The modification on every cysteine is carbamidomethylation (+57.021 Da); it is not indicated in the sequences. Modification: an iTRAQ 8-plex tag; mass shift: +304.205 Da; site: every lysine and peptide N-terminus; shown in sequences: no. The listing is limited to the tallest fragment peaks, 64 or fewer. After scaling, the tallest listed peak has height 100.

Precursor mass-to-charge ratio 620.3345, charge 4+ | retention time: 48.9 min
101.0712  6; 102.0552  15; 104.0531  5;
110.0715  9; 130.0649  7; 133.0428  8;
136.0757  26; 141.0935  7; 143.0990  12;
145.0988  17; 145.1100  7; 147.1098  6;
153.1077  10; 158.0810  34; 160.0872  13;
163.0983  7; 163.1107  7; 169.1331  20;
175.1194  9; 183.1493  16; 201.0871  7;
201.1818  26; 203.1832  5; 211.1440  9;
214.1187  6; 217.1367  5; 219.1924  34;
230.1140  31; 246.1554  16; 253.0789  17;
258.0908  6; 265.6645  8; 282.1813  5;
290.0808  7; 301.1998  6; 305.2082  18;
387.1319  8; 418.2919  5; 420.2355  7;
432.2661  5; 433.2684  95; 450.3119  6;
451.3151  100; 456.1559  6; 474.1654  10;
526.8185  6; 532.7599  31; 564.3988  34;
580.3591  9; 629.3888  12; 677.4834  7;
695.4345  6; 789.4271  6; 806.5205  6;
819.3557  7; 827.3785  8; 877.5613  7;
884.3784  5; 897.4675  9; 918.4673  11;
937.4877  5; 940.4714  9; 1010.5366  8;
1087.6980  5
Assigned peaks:
451.32 y1 +K
564.40 y2 +I
677.48 y3 +L
806.52 y4 +E
877.56 y5 +A
1087.70 y7 +PI
433.27 b1 +Q
629.39 b3 +PV
918.47 b5 +CE
282.18 int PIA
387.13 int CEP
474.17 int PCES
101.07 imm(Q)
102.06 imm(E)
133.04 imm(C(cam))
305.21 whole tag
Peptide matches:
* QPVCEPCESPIAELIK: confident, 99%
Explained intensity: 39%
Bonds covered: 9 of 15
Source protein: Stylicin 2 (STY2, A0A2U9K6L8)
Location: 83-98
Observed mass: 2477.309 Da
Residues the ladder does not order: P2-V3, C4-E5, P6-S9, P10-I11

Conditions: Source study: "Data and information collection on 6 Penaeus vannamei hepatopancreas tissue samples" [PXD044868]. Source species: Penaeus vannamei. Experimental condition: material: hepatopancreas; treatment: white spot syndrome virus infection; time: 12 h post infection. Peptides were generated by digestion with trypsin. MS/MS acquired on Q Exactive HF.